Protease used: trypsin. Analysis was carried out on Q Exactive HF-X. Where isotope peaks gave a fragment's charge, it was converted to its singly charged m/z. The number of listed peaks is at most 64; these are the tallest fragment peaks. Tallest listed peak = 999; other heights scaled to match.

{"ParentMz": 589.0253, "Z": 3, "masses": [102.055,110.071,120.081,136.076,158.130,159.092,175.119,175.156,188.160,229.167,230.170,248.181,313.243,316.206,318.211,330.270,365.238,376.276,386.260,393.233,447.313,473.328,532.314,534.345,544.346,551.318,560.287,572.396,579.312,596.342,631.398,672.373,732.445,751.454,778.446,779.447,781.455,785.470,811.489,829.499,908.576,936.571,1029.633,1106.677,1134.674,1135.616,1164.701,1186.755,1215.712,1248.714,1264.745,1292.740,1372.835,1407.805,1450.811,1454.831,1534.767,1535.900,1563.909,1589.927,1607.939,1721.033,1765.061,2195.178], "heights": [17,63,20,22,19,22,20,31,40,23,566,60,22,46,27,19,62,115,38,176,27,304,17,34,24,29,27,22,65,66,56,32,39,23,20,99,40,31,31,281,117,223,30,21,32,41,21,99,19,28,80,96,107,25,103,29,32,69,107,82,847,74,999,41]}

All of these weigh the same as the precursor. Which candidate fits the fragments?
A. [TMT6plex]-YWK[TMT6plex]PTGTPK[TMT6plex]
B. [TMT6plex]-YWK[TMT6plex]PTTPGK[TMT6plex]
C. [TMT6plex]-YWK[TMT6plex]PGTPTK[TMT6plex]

[TMT6plex]-YWK[TMT6plex]PTGTPK[TMT6plex], labeled A.

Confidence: high, 99%
Explained peaks: {"376.276": "y1+", "473.328": "y2+", "631.398": "y4+", "316.206": "y4++", "732.445": "y5+", "829.499": "y6+", "1186.755": "y7+", "1372.835": "y8+", "393.233": "b1+", "579.312": "b2+", "936.571": "b3+", "1134.674": "b5+", "1292.740": "b7+", "811.489": "y6-H2O+", "365.238": "a1+", "551.318": "a2+", "908.576": "a3+", "1106.677": "a5+", "1264.745": "a7+", "1765.061": "precursor+", "136.076": "Imm-Y", "159.092": "Imm-W", "230.170": "cleaved tag"}